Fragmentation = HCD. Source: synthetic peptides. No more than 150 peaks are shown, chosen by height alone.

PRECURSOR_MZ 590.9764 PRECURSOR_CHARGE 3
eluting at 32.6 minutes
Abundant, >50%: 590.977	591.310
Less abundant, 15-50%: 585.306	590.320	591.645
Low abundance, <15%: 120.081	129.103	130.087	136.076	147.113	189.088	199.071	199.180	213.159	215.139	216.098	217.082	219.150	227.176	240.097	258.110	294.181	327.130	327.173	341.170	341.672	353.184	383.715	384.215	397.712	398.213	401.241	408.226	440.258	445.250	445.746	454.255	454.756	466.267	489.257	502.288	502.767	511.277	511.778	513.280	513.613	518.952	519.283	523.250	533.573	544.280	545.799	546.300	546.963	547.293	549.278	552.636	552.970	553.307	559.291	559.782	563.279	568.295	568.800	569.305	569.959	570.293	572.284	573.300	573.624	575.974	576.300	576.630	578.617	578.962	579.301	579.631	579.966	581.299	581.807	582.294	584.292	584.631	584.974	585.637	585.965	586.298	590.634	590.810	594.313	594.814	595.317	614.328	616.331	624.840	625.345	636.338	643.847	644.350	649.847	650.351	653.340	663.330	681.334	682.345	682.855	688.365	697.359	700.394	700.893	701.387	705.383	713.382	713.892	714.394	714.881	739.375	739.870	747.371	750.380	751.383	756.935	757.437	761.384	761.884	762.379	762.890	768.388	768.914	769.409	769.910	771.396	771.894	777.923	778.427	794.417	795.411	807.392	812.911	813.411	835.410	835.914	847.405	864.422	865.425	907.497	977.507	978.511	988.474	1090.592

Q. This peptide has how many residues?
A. 15 amino acid residues.

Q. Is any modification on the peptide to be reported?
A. No.

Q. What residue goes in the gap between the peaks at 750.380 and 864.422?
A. Here the gap is 114.042, a match for asparagine (N) with its residue mass of 114.043.

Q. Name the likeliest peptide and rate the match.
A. DTQKAHILNNLDNFK
Confidence: 0.99

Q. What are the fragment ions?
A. 147.113 [y1+ +K] | 294.181 [y2+ +F] | 408.226 [y3+ +N] | 523.250 [y4+ +D] | 636.338 [y5+ +L] | 750.380 [y6+ +N] | 864.422 [y7+ +N] | 977.507 [y8+ +L] | 489.257 [y8++] | 1090.592 [y9+ +I] | 545.799 [y9++] | 614.328 [y10++ +H] | 649.847 [y11++ +A] | 713.892 [y12++ +K] | 777.923 [y13++ +Q] | 518.952 [y13+++] | 552.636 [y14+++ +T] | 217.082 [b2+ +DT] | 681.334 [b6+] | 341.170 [b6++] | 794.417 [b7+ +I] | 397.712 [b7++] | 907.497 [b8+ +L] | 454.255 [b8++] | 511.277 [b9++ +N] | 568.295 [b10++ +N] | 624.840 [b11++ +L] | 739.375 [b13++ +DN] | 812.911 [b14++ +F] | 129.103 [y1-H2O+] | 130.087 [y1-NH3+] | 705.383 [y12-NH3++] | 768.914 [y13-H2O++] | 769.409 [y13-NH3++] | 199.071 [b2-H2O+] | 327.130 [b3-H2O+] | 445.250 [b8-H2O++] | 502.767 [b9-NH3++] | 559.291 [b10-H2O++] | 559.782 [b10-NH3++] | 616.331 [b11-NH3++] | 189.088 [a2+] | 653.340 [a6+] | 584.974 [precursor-H2O+++] | 585.306 [precursor-NH3+++] | 590.977 [precursor+++] | 199.180 [int(IL-CO)] | 227.176 [int(IL)] | 120.081 [imm(F)] | 341.672 [b6++ isotope] | 398.213 [b7++ isotope] | 454.756 [b8++ isotope] | 511.778 [b9++ isotope] | 519.283 [y13+++ isotope] | 546.300 [y9++ isotope] | 552.970 [y14+++ isotope] | 553.307 [y14+++ 2nd isotope] | 568.800 [b10++ isotope] | 569.305 [b10++ 2nd isotope] | 585.637 [precursor-NH3+++ isotope] | 591.310 [precursor+++ isotope] | 591.645 [precursor+++ 2nd isotope] | 625.345 [b11++ isotope] | 650.351 [y11++ isotope] | 714.394 [y12++ isotope] | 739.870 [b13++ isotope] | 751.383 [y6+ isotope] | 769.910 [y13-NH3++ isotope] | 778.427 [y13++ isotope] | 813.411 [b14++ isotope] | 865.425 [y7+ isotope] | 978.511 [y8+ isotope]